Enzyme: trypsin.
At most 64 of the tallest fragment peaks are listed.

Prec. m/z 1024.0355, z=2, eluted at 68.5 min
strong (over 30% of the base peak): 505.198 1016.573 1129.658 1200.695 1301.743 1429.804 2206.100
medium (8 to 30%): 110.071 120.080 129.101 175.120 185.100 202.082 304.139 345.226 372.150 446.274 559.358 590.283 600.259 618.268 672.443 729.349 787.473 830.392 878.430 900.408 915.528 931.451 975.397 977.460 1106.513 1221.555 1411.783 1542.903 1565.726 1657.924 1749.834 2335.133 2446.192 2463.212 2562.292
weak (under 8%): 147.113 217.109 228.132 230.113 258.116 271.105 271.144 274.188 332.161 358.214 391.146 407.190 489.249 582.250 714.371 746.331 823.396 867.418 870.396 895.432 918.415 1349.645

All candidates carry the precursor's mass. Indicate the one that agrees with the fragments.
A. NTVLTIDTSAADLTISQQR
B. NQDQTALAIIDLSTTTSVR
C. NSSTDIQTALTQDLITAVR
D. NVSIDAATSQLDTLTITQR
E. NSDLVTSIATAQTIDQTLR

Candidate C: NSSTDIQTALTQDLITAVR.

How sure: very strong, 99%
Fragment assignments: 1301.74 y12, 1429.80 y13, 1016.57 y9, 1129.66 y10, 1200.70 y11, 1411.78 y13-H2O, 915.53 y8, 446.27 y4, 672.44 y6, 202.08 b2, 1542.90 y14, 175.12 y1, 787.47 y7, 618.27 b6, 1657.92 y15, 590.28 a6, 600.26 b6-H2O, 900.41 b9-H2O, 372.15 b4-H2O, 345.23 y3, 559.36 y5, 230.11 QT internal, 918.42 b9, 271.11 b3-H2O, 391.15 SSTD internal, 746.33 b7, 274.19 y2